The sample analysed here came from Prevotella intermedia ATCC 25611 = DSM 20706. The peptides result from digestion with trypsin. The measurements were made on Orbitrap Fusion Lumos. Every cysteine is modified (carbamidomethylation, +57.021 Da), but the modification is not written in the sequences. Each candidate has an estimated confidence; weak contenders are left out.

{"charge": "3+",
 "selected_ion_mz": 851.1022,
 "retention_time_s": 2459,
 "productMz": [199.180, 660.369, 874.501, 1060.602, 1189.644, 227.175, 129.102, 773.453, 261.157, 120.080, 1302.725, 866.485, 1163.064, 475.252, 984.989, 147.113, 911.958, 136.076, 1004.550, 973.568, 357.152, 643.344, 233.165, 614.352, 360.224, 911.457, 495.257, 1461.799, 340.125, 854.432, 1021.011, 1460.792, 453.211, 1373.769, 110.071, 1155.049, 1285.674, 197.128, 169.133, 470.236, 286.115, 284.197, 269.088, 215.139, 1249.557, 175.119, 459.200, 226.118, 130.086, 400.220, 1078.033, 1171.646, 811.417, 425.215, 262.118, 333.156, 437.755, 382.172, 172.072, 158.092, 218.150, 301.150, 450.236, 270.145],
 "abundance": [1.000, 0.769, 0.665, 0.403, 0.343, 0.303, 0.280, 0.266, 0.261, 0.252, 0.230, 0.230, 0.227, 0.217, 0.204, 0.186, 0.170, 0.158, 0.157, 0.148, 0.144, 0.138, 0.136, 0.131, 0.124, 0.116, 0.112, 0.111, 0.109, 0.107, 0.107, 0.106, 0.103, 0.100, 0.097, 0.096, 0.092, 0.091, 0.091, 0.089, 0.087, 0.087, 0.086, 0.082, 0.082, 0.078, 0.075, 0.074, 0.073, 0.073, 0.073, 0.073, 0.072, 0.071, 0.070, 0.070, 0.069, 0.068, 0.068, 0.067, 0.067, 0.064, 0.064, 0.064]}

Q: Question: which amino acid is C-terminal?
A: Lysine (K).

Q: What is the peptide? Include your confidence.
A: IIGNNAFNSCSALESVTIGKDVNK (high)

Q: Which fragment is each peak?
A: 199.180 (a2), 660.369 (y6), 874.501 (y8), 1060.602 (y10), 1189.644 (y11), 227.175 (b2), 129.102 (y1-H2O), 773.453 (y7), 261.157 (y2), 120.080 (imm. F), 1302.725 (y12), 1163.064 (y22(2+)), 475.252 (y4), 984.989 (y18(2+)), 147.113 (y1), 911.958 (y17(2+) isotope), 973.568 (y9), 357.152 (GNNA internal), 643.344 (y6-NH3), 360.224 (y3), 911.457 (y17(2+)), 495.257 (b5-NH3), 1461.799 (y14 isotope), 854.432 (y16(2+)), 1460.792 (y14), 1373.769 (y13), 197.128 (TI-H2O internal), 286.115 (GNN internal), 284.197 (b3), 215.139 (TI internal), 1249.557 (b12), 130.086 (y1-NH3), 400.220 (GKDV internal), 262.118 (FN internal), 333.156 (NAF internal), 437.755 (y8(2+)), 172.072 (GN internal), 301.150 (GKD internal)